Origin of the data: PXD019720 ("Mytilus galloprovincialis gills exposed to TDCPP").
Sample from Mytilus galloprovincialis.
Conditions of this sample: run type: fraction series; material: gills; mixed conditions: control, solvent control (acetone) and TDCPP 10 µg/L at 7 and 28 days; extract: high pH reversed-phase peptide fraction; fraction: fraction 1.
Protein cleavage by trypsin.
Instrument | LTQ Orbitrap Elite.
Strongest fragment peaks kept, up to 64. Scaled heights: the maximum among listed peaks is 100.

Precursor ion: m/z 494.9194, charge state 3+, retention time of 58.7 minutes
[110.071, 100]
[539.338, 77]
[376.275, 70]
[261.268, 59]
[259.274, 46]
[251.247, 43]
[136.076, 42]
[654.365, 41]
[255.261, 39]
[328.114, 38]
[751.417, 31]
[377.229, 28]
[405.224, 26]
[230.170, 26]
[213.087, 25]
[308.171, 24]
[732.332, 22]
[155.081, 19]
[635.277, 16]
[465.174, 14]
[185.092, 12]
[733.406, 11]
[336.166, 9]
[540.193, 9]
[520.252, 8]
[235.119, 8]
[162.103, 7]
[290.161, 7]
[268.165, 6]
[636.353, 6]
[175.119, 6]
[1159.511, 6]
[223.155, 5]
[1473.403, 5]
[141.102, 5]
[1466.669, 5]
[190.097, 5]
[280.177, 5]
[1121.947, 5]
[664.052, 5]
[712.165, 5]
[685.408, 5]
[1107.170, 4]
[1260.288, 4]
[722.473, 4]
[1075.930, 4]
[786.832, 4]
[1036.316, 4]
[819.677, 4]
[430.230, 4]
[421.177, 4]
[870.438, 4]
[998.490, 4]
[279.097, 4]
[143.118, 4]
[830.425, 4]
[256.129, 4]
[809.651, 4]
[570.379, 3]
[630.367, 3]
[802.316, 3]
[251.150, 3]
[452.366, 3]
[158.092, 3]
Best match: PGIHPDDPDYK[TMT6plex]
Confidence in the match: 99%
Mods: a TMT 6/10/11-plex tag on K11
Monoisotopic mass: 1481.7353 Da
Precursor mass error: +0.7 ppm
Bonds covered: 7 of 10
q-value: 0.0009
Species: Mytilus galloprovincialis
Identified fragments:
[110.071, 100] imm. H
[539.338, 77] y2
[376.275, 70] y1
[261.268, 59] none
[259.274, 46] none
[251.247, 43] none
[136.076, 42] imm. Y
[654.365, 41] y3
[255.261, 39] none
[328.114, 38] internal PDD
[751.417, 31] y4
[377.229, 28] a4
[405.224, 26] b4
[230.170, 26] whole tag
[213.087, 25] internal PD
[308.171, 24] internal GIH
[732.332, 22] b7
[155.081, 19] b2
[635.277, 16] none
[465.174, 14] internal HPDD
[185.092, 12] internal PD-CO
[733.406, 11] y4-H2O
[336.166, 9] none
[540.193, 9] internal PDDPD
[520.252, 8] none
[235.119, 8] internal HP
[162.103, 7] none
[290.161, 7] none
[268.165, 6] b3
[636.353, 6] y3-H2O
[175.119, 6] none
[1159.511, 6] none
[223.155, 5] internal IH-CO
[1473.403, 5] none
[141.102, 5] none
[1466.669, 5] none
[190.097, 5] none
[280.177, 5] none
[1121.947, 5] none
[664.052, 5] none
[712.165, 5] none
[685.408, 5] none
[1107.170, 4] none
[1260.288, 4] none
[722.473, 4] none
[1075.930, 4] none
[786.832, 4] none
[1036.316, 4] none
[819.677, 4] none
[430.230, 4] none
[421.177, 4] none
[870.438, 4] none
[998.490, 4] none
[279.097, 4] internal DY
[143.118, 4] none
[830.425, 4] none
[256.129, 4] none
[809.651, 4] none
[570.379, 3] none
[630.367, 3] none
[802.316, 3] none
[251.150, 3] internal IH
[452.366, 3] none
[158.092, 3] none